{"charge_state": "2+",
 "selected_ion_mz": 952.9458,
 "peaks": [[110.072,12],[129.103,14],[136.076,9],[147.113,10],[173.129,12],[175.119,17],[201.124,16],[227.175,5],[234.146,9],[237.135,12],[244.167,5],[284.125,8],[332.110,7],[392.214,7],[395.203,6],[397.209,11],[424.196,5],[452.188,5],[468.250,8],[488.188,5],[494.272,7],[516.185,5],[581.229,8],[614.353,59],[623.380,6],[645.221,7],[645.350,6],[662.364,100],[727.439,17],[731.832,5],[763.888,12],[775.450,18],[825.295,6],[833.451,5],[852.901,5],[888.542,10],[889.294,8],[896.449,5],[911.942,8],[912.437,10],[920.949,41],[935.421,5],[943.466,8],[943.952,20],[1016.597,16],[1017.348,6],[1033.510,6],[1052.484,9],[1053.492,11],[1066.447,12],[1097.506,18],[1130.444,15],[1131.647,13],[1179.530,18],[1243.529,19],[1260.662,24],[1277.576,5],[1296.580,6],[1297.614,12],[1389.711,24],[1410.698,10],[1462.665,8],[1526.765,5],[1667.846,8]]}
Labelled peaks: no assignments
Candidate sequences: no reliable match

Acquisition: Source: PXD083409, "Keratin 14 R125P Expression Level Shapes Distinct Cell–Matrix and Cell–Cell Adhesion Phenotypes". The sample derives from Homo sapiens. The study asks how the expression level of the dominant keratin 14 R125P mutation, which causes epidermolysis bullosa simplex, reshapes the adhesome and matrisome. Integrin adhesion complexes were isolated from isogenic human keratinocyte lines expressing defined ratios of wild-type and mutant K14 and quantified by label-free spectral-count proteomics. Sample details: material: integrin adhesion complexes from keratinocytes; time: 72 h culture; extract: DTBP-crosslinked integrin adhesion complex isolation, in-gel trypsin digestion. Digested with trypsin. Data acquired on Q Exactive HF.